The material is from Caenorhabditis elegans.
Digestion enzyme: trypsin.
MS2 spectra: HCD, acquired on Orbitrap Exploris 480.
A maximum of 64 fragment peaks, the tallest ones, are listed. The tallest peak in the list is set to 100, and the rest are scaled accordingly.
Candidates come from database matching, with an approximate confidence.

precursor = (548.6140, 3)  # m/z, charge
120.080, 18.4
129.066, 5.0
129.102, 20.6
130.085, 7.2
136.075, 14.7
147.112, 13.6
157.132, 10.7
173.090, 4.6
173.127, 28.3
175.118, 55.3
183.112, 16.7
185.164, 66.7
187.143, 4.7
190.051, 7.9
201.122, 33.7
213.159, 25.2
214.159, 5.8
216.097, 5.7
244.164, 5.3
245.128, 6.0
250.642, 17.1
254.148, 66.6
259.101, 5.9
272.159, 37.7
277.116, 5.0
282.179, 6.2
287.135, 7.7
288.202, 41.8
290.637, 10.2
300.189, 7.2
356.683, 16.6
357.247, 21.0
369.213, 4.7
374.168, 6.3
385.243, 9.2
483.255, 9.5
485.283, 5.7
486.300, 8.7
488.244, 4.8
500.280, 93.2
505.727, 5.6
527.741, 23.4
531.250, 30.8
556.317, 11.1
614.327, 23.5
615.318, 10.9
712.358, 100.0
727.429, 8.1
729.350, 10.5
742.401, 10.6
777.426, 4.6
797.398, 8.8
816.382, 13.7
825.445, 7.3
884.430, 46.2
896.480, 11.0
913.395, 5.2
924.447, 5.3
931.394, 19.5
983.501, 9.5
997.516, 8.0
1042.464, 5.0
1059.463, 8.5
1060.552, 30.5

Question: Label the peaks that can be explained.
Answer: y1 (175.118) | y2 (288.202) | y4 (500.280) | y4 2+ (250.642) | y5 (614.327) | y6 (729.350) | y7 (816.382) | y8 (931.394) | y9 (1059.463) | b2 (213.159) | b3 (300.189) | y4-NH3 (483.255) | y8-H2O (913.395) | b3-H2O (282.179) | a2 (185.164) | internal SLA-H2O (254.148) | internal SLA (272.159) | internal LSLA (385.243)

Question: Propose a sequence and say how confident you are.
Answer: VLSLATQDSDNPDLR
Reliability: near certain

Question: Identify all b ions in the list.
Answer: b2 and b3.

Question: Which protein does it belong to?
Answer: AP complex subunit beta (apb-1, Q9N4F3), residues 503 to 517.

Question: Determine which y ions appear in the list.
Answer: y1, y2, y4, y5, y6, y7, y8 and y9.